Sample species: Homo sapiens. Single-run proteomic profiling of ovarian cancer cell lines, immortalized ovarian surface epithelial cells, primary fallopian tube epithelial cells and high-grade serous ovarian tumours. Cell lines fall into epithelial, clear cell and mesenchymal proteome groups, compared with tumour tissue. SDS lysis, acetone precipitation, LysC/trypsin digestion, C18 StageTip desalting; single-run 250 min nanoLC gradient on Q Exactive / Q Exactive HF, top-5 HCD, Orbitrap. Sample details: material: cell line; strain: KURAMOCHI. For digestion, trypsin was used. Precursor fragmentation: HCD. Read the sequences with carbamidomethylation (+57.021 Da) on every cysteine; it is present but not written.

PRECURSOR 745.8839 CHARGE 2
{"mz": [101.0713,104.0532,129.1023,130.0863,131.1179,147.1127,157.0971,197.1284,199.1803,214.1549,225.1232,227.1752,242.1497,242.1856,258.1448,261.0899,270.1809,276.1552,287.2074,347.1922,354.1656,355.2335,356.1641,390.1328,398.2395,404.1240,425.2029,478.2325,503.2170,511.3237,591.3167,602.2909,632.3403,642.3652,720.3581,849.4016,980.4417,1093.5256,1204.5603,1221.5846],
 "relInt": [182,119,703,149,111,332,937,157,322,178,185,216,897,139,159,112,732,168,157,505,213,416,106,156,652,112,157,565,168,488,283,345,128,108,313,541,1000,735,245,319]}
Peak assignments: imm. Q (101.0713) | imm. M (104.0532) | a1 (129.1023) | y1-NH3 (130.0863) | y1 (147.1127) | b1 (157.0971) | IQ-CO internal (214.1549) | IQ internal (242.1497) | a2 (242.1856) | y2-H2O (258.1448) | ME internal (261.0899) | b2 (270.1809) | y2 (276.1552) | y3 (347.1922) | IQL internal (355.2335) | MEE internal (390.1328) | b3 (398.2395) | y7 2+ (425.2029) | y4 (478.2325) | LMEE internal (503.2170) | b4 (511.3237) | y5 (591.3167) | y10-H2O 2+ (602.2909) | b5 (642.3652) | y6 (720.3581) | y7 (849.4016) | y8 (980.4417) | y9 (1093.5256) | y10-NH3 (1204.5603) | y10 (1221.5846)
Shortlist:
1) [+43.0058]-LIQLMEEIMAEK - 99%
Elemental formula: C64H111N15O21S2 | Precursor mass error: +0.8 ppm | Share of listed intensity explained: 87% | Bonds covered: 11 of 11 | Protein: Probable ATP-dependent RNA helicase DDX17 (DDX17, Q92841) | Order not fixed by the main ion series: none